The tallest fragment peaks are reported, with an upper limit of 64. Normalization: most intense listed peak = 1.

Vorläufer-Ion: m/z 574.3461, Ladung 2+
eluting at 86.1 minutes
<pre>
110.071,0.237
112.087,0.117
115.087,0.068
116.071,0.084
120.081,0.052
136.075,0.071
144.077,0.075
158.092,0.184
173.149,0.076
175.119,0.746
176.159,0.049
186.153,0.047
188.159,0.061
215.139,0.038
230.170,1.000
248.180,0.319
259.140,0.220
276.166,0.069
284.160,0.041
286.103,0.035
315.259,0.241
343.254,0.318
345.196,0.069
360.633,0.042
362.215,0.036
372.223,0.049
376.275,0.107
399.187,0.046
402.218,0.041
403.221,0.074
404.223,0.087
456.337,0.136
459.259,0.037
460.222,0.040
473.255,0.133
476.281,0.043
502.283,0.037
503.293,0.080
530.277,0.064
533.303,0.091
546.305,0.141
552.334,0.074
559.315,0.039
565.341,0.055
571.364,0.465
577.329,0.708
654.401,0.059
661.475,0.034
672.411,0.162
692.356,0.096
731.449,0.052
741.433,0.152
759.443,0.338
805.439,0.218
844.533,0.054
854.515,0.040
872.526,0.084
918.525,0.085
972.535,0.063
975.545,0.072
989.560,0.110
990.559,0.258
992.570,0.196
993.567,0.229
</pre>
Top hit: (tmt)-IIDTSLTR
Match probability: 99%
Close rivals: none in contention
Mods: a TMT 6/10/11-plex tag on the N-terminus; Explained intensity: 63%; Cleavages seen: 7 of 7; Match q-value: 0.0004; Protein match: Peptidyl-prolyl cis-trans isomerase FKBP11 (Fkbp11, Q9D1M7); Position in protein: 73-80; Neutral mass: 1146.678 Da
Identified fragments: 112.09 imm(R-17) | 158.09 y1-17 | 175.12 y1 | 215.14 int LT | 230.17 tag ion | 259.14 y2-17 | 276.17 y2 | 315.26 a1 | 343.25 b1 | 372.22 y3-17 | 403.22 y7^2 | 456.34 b2 | 459.26 y4-17 | 476.28 y4 | 559.32 y5-18 | 565.34 parent-18^2 | 571.36 b3 | 577.33 y5 | 654.40 b4-18 | 672.41 b4 | 692.36 y6 | 731.45 a5 | 741.43 b5-18 | 759.44 b5 | 805.44 y7 | 844.53 a6 | 854.52 b6-18 | 872.53 b6

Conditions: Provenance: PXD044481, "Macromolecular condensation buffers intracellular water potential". Species: Mus musculus. Proteolysis: trypsin. Data were collected with HCD fragmentation on Q Exactive.